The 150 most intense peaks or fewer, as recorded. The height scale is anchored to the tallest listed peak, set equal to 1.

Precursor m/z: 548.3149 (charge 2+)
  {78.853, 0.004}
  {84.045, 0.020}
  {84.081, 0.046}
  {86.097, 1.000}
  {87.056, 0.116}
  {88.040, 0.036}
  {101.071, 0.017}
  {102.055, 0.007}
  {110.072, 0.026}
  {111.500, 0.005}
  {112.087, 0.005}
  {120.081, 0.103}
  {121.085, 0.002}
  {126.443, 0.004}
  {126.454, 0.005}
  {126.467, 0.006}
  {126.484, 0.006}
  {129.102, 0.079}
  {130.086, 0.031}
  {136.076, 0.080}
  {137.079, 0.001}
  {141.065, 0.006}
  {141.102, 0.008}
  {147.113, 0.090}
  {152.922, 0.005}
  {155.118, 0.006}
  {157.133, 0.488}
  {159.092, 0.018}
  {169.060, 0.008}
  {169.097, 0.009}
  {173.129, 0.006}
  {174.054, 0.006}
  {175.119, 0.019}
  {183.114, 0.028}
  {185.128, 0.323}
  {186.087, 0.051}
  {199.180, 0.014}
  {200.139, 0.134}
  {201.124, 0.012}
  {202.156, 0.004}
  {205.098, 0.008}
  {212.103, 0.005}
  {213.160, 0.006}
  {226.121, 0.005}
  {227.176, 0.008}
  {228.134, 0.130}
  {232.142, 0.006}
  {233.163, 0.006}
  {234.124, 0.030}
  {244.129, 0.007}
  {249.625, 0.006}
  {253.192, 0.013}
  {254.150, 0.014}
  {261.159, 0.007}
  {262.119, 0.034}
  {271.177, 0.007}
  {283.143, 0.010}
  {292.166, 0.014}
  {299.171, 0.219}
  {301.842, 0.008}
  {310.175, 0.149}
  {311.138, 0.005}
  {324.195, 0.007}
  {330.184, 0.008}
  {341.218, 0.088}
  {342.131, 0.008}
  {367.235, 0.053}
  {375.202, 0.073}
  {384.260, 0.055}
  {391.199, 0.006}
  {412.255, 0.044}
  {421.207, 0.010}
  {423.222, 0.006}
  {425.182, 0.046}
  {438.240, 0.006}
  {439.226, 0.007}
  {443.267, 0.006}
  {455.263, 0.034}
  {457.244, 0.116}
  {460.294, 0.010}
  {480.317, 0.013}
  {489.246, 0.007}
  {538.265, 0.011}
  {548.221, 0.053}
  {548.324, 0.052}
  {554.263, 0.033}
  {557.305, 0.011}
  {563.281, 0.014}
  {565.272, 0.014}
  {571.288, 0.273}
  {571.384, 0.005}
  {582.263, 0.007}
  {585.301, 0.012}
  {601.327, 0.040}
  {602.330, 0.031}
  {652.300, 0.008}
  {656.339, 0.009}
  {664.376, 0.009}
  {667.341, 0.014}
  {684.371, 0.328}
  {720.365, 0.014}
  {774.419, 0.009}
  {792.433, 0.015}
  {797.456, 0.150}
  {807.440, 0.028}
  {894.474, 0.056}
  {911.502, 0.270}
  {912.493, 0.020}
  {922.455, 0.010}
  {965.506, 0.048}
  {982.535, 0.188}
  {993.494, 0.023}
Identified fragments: K-NH3 immonium (84.081), L/I immonium (86.097), N immonium (87.056), F immonium (120.081), F immonium 13C (121.085), y(1)-H2O (129.102), y(1)-NH3 (130.086), Y immonium (136.076), Y immonium 13C (137.079), y(1) (147.113), a(2) (157.133), b(2) (185.128), AN internal (186.087), LI-CO internal (199.180), NL-CO internal (200.139), LI internal (227.176), NL internal (228.134), NF-CO internal (234.124), NF internal (262.119), a(3) (271.177), FY-CO internal (283.143), y(2)-H2O (292.166), b(3) (299.171), y(2) (310.175), FY internal (311.138), NLI internal (341.218), INF internal (375.202), a(4) (384.260), b(4) (412.255), NFY internal (425.182), NLIN internal (455.263), y(3) (457.244), INFY internal (538.265), y(4)-NH3 (554.263), y(4) (571.288), y(5)-NH3 (667.341), y(5) (684.371), y(6) (797.456), y(7)-NH3 (894.474), y(7) (911.502), y(8)-NH3 (965.506), y(8) (982.535)
Proposed peptide: LANLINFYK (99%)
Error: +2.6 ppm
Share of listed intensity explained: 85%
Protein match: Conserved oligomeric Golgi complex subunit 6 (SMACR_08311, A0A8S8ZN61)
Observed mass: 1094.615 Da
Order taken from the database: none

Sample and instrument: The sample was sourced from Sordaria macrospora. Experimental condition: strain: R19027 (wild type); genotype: wild type; genome: PRJNA391581; material: mycelium; time: 7 days; medium: BMM liquid medium; method: trypsin digestion, pH 8. Proteolytic enzyme: trypsin.